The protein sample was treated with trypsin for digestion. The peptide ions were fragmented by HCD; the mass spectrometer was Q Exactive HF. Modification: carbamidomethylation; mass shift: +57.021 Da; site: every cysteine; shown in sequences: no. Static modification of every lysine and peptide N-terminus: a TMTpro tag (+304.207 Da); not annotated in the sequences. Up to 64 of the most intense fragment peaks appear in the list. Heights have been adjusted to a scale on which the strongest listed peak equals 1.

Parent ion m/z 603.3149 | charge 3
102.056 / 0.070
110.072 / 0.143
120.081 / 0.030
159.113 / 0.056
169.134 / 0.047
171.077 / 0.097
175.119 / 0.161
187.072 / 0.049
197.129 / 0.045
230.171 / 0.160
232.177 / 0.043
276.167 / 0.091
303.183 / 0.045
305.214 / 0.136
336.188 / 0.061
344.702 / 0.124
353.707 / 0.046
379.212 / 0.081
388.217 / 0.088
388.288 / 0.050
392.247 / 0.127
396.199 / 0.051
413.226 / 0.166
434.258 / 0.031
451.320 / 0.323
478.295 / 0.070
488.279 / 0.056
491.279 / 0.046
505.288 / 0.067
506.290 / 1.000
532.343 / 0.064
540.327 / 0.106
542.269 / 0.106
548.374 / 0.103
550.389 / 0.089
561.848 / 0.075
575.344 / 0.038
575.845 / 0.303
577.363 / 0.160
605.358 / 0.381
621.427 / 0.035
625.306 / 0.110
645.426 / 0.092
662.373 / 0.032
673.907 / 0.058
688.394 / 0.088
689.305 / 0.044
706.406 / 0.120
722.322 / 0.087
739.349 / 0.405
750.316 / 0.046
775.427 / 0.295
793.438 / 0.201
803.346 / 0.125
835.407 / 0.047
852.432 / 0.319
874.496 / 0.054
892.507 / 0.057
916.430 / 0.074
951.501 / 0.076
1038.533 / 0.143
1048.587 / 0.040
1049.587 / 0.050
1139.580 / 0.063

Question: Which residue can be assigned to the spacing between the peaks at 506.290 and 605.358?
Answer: Peak-to-peak difference 99.068; matches valine (V), residue mass 99.068.

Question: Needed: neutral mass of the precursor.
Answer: First m/z − 1.00728, then × 3: 1806.923 Da.

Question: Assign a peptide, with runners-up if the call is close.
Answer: SNVTSVINM(+15.99)EHTR
Estimated probability: 0.99

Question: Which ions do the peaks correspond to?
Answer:
175.12,y1 +R
276.17,y2 +T
413.23,y3 +H
542.27,y4 +E
689.31,y5 +M(+15.99)
803.35,y6 +N
916.43,y7 +I
392.25,b1 +S
506.29,b2 +N
605.36,b3 +V
706.41,b4 +T
793.44,b5 +S
892.51,b6 +V
396.20,y3-NH3
625.31,y5-CH4SO
739.35,y6-CH4SO
852.43,y7-CH4SO
951.50,y8-CH4SO
1038.53,y9-CH4SO
1139.58,y10-CH4SO
488.28,b2-H2O
688.39,b4-H2O
775.43,b5-H2O
874.50,b6-H2O
478.30,a2
577.36,a3
102.06,E immonium
110.07,H immonium
305.21,cleaved tag